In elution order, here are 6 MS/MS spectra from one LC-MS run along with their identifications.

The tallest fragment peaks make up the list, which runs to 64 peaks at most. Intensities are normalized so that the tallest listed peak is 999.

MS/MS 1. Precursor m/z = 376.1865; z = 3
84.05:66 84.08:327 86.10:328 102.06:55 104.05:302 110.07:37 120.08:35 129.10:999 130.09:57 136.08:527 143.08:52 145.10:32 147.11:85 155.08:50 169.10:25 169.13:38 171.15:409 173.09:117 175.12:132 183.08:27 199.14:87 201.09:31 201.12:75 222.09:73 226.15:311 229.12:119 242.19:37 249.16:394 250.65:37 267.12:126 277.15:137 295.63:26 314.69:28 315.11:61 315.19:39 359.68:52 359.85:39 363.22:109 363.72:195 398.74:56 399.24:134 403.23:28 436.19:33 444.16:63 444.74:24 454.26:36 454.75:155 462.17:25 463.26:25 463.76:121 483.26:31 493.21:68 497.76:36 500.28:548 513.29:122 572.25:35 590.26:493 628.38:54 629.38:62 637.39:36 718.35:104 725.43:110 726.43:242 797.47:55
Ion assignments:
* 147.11 = y1 +K
* 436.19 = y3 +C[+57.0215]E
* 493.21 = y4 +G
* 590.26 = y5 +P
* 295.63 = y5^2
* 718.35 = y6 +K
* 359.68 = y6^2
* 497.76 = y8^2 +YL
* 129.10 = y1-H2O
* 130.09 = y1-NH3
* 572.25 = y5-H2O
* 267.12 = a2
* 315.11 = int(PGC[+57.0215])
* 444.16 = int(PGC[+57.0215]E)
* 84.05 = imm(E-H2O)
* 84.08 = imm(K-NH3)
* 86.10 = imm(L/I)
* 102.06 = imm(E)
* 104.05 = imm(M)
* 136.08 = imm(Y)
ID: MYLKPGC[+57.0215]EK picked at isotope +1
Confidence in the match: 0.95
Other candidates: n/a
Chemical formula: C49H80N12O14S2
Intensity explained: 46%
Bonds covered: 6 of 8
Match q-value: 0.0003
Residues whose order the peaks leave open: Y2-L3, C7-E8

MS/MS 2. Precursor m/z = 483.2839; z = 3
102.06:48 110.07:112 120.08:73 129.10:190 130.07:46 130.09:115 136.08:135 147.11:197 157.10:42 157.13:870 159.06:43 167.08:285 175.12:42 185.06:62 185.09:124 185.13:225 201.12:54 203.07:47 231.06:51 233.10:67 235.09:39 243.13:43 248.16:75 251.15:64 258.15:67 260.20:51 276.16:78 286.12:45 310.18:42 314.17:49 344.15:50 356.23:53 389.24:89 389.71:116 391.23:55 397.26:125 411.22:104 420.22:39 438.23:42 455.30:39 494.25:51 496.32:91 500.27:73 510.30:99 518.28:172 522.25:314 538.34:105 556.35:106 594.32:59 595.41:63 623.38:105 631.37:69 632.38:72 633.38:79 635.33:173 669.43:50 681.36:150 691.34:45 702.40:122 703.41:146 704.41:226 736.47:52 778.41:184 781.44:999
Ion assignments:
* 147.11 = y1 +K
* 310.18 = y2 +Y
* 438.23 = y3 +Q
* 594.32 = y5 +GV
* 681.36 = y6 +S
* 778.41 = y7 +P
* 389.71 = y7^2
* 356.23 = b4
* 556.35 = b6 +VT
* 669.43 = b7 +L
* 129.10 = y1-H2O
* 130.09 = y1-NH3
* 420.22 = y3-H2O
* 538.34 = b6-H2O
* 136.08 = imm(Y)
ID: KAGVVTLPSGVQYK picked at isotope +1
Confidence in the match: 0.99
Other candidates: n/a
Chemical formula: C66H111N17O19
Intensity explained: 21%
Bonds covered: 8 of 13
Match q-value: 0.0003
Residues whose order the peaks leave open: K1-V4, V5-T6, G10-V11

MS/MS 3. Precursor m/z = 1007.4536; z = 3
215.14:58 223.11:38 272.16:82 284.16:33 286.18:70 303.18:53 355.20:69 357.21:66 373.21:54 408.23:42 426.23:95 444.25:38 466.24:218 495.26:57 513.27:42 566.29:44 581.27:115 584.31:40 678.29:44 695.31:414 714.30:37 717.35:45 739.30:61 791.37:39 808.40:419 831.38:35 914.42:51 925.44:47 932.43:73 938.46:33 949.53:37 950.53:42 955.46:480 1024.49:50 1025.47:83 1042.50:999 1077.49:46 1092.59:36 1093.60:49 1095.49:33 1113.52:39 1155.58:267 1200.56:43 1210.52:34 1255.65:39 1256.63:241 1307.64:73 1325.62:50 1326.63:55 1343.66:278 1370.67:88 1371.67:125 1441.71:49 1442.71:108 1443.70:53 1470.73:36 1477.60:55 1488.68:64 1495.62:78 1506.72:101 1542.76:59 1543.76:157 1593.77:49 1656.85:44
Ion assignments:
* 303.18 = y2 +QR
* 466.24 = y3 +Y
* 581.27 = y4 +D
* 695.31 = y5 +N
* 808.40 = y6 +L
* 955.46 = y7 +F
* 1042.50 = y8 +S
* 1155.58 = y9 +L
* 1256.63 = y10 +T
* 1343.66 = y11 +S
* 1506.72 = y12 +Y
* 1593.77 = y13 +S
* 272.16 = b3 +TVA
* 373.21 = b4 +T
* 444.25 = b5 +A
* 717.35 = b8 +SAD
* 831.38 = b9 +N
* 932.43 = b10 +T
* 1095.49 = b11 +Y
* 1210.52 = b12 +D
* 678.29 = y5-NH3
* 791.37 = y6-NH3
* 1024.49 = y8-H2O
* 1025.47 = y8-NH3
* 1326.63 = y11-NH3
* 355.20 = b4-H2O
* 426.23 = b5-H2O
* 513.27 = b6-H2O
* 584.31 = b7-H2O
* 914.42 = b10-H2O
* 1077.49 = b11-H2O
* 1495.62 = b15-H2O
* 215.14 = int(TL)
ID: TVATASADNTYDDTSYSTLSFLNDYQR picked at isotope +1
Confidence in the match: 0.99
Other candidates: n/a
Chemical formula: C129H191N33O51
Intensity explained: 73%
Bonds covered: 20 of 26
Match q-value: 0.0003
Residues whose order the peaks leave open: T1-A3, S6-D8, D13-T14, Q26-R27

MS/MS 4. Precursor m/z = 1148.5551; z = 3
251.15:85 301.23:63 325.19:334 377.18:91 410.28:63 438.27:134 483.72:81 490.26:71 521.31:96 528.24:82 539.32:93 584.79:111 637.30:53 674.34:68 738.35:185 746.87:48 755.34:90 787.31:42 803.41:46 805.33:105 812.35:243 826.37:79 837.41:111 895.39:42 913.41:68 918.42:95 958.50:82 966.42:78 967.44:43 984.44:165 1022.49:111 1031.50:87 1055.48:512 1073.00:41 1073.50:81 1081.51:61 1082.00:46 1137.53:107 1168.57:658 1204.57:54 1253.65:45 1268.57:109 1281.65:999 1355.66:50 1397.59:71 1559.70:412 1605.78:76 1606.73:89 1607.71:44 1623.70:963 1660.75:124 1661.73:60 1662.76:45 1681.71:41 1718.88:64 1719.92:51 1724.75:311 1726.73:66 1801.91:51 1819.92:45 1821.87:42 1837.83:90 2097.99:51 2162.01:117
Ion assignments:
* 377.18 = y3 +SDR
* 490.26 = y4 +L
* 637.30 = y5 +M[+15.9949]
* 738.35 = y6 +T
* 837.41 = y7 +V
* 1022.49 = y9 +NA
* 1137.53 = y10 +D
* 1268.57 = y11 +M
* 1397.59 = y12 +E
* 1623.70 = y14 +PE
* 812.35 = y14^2
* 1724.75 = y15 +T
* 1837.83 = y16 +L
* 2162.01 = y19 +PNL
* 1081.51 = y19^2
* 251.15 = b2 +LH
* 755.34 = b6
* 826.37 = b7 +A
* 913.41 = b8 +S
* 984.44 = b9 +A
* 1055.48 = b10 +A
* 528.24 = b10^2
* 1168.57 = b11 +I
* 584.79 = b11^2
* 1281.65 = b12 +I
* 746.87 = b14^2 +PN
* 803.41 = b15^2 +L
* 674.34 = y6-CH4SO
* 958.50 = y9-CH4SO
* 1204.57 = y11-CH4SO
* 1559.70 = y14-CH4SO
* 1660.75 = y15-CH4SO
* 967.44 = y17-NH3^2
* 1073.00 = y19-NH3^2
* 895.39 = b8-H2O
* 966.42 = b9-H2O
* 483.72 = b9-H2O^2
* 1253.65 = a12
* 325.19 = int(IPN)
* 438.27 = int(IIPN)
* 539.32 = int(PNLLT)
* 1073.50 = y19-NH3^2 iso1
ID: LHPDYEASAAIIPNLLTPEEMDNAVTM[+15.9949]LSDR picked at isotope +1
Confidence in the match: 0.99
Other candidates: n/a
Chemical formula: C148H236N38O52S2
Intensity explained: 84%
Bonds covered: 21 of 30
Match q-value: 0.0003
Residues whose order the peaks leave open: L1-H2, P3-E6, P13-N14, P18-E19, N23-A24, S29-R31

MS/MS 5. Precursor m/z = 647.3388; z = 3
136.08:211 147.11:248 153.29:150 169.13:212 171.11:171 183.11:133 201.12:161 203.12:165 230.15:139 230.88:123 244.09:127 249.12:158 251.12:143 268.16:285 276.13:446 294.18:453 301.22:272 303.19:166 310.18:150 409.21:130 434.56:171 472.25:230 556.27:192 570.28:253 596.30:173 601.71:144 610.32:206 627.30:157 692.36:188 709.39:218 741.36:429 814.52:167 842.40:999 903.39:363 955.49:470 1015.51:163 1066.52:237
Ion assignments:
* 147.11 = y1 +K
* 294.18 = y2 +F
* 409.21 = y3 +D
* 556.27 = y4 +F
* 741.36 = y6 +NA
* 842.40 = y7 +T
* 955.49 = y8 +L
* 610.32 = b6
* 709.39 = b7 +V
* 1066.52 = y9-NH3
* 692.36 = b7-NH3
* 201.12 = a2
* 171.11 = int(VA)
* 268.16 = int(PVA)
* 276.13 = int(FQ)
ID: LDNPVAVFQLTNAFDFK picked at isotope +1
Confidence in the match: 0.99
Other candidates: n/a
Chemical formula: C91H135N21O26
Intensity explained: 55%
Bonds covered: 9 of 16
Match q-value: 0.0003
Residues whose order the peaks leave open: L1-A6, F8-Q9, N12-A13

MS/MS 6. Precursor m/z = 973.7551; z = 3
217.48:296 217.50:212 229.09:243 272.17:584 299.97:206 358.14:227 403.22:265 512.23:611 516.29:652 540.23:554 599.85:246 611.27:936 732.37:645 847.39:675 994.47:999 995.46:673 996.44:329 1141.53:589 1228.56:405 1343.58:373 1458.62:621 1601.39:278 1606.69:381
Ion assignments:
* 272.17 = y2 +PR
* 403.22 = y3 +M
* 516.29 = y4 +L
* 732.37 = y6 +TD
* 847.39 = y7 +D
* 994.47 = y8 +F
* 1141.53 = y9 +F
* 1228.56 = y10 +S
* 1343.58 = y11 +D
* 1458.62 = y12 +D
* 229.09 = b2 +NN
* 358.14 = b3 +E
ID: NNEQNWLNNWFDDSFFDTDLMPR picked at isotope +1
Confidence in the match: 0.90
Other candidates: n/a
Chemical formula: C130H176N34O42S
Intensity explained: 57%
Bonds covered: 12 of 22
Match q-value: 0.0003
Residues whose order the peaks leave open: Q4-F11, T18-D19, P22-R23

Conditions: The origin of the sample is Segatella baroniae B14. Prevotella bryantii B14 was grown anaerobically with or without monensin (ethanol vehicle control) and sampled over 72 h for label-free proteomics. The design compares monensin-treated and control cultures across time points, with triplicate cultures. The sample: strain: B14; material: cells; medium: M2-B. Peptides were produced with trypsin as the protease. Note that the data were acquired on Q Exactive HF with HCD fragmentation.